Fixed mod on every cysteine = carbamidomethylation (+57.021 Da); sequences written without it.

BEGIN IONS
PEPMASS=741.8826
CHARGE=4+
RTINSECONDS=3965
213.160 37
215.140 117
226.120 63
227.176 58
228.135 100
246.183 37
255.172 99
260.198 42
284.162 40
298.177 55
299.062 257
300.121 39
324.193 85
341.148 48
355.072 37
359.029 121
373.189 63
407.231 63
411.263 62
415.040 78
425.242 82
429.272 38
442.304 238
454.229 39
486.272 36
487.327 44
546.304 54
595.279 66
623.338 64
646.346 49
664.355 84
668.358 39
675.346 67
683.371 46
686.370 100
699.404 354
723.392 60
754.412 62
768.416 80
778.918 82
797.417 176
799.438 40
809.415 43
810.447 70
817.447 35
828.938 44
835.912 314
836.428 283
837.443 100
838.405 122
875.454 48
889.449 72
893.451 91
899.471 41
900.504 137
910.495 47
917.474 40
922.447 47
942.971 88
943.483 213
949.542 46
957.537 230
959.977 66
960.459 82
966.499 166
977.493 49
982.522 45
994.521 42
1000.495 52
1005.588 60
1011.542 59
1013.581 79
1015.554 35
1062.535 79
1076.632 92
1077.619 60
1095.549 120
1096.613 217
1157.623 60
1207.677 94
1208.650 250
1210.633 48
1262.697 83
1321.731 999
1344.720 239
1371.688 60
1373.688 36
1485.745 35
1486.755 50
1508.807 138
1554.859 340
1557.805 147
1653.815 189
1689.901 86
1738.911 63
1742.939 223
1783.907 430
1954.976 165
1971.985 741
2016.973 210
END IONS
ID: NLTKPDQITSETEWPQFIHPDGGIIK
Confidence: 90%
Molecular formula: C134H206N34O42
Calculated monoisotopic mass: 2963.5029 Da
Error: -0.5 ppm
Matched intensity: 19%
Bond coverage: 11 of 25
Protein match: Uncharacterized protein (CAALFM_C701490WA, Q5AGV8)
Protein positions: 57-82
Taxon: Candida albicans
Precursor neutral mass: 2963.501 Da
Peak annotations: b2 = 228.135, y2 = 260.198, y5 = 487.327, y7 = 699.404, y13^2+ = 754.412, b7 = 797.417, b8 = 910.495, y9 = 949.542, y17^2+ = 977.493, b9-NH3 = 994.521, b9 = 1011.542, y10 = 1096.613, y12 = 1321.731

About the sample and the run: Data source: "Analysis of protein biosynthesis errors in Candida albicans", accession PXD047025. Sample species: Candida albicans. Conditions of this sample: strain: T0; genotype: wild type; material: cells; medium: YPD; time: exponential phase (OD 1.0-1.5). Protease for the digest: trypsin. MS/MS acquired on Q Exactive.